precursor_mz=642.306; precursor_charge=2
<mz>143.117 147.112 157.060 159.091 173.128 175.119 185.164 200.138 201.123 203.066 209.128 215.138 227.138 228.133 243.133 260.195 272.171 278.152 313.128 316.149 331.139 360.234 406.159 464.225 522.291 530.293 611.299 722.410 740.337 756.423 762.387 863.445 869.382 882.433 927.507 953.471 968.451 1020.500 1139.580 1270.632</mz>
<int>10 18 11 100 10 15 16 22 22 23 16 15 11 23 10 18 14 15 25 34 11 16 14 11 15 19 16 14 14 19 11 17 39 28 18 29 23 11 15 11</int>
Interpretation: SDLVEEFWMK
Confidence: good
Formula: C59H86N12O18S; Backbone bonds with an ion: 7 of 9; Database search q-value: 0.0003; Taxon: Homo sapiens; Neutral mass: 1282.597 Da
Fragment assignments: y1 (147.112) | W immonium (159.091) | b2 (203.066) | y2 (278.152) | b3 (316.149) | internal EEF (406.159) | y4 (611.299) | y5 (740.337) | y6 (869.382) | y7 (968.451)

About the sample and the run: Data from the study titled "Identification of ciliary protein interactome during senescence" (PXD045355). The sample comes from Homo sapiens. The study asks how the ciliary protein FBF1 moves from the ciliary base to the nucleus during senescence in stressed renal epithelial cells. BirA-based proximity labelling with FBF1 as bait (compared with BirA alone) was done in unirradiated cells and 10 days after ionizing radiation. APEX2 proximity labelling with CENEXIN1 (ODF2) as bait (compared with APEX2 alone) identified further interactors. Proximity biotinylation (FBF1-BirA or CENEXIN1-APEX2), streptavidin pull-down; BirA samples by SDS-PAGE whole-lane in-gel trypsin digestion, APEX2 samples by on-bead digestion; label-free LC-MS/MS on Q Exactive. Conditions of this sample: strain: RPTEC/TERT1; material: renal proximal tubular epithelial cells; genotype: APEX2 only; extract: streptavidin enrichment of biotinylated proteins. Digestion: trypsin. Tandem mass spectra were obtained on Q Exactive.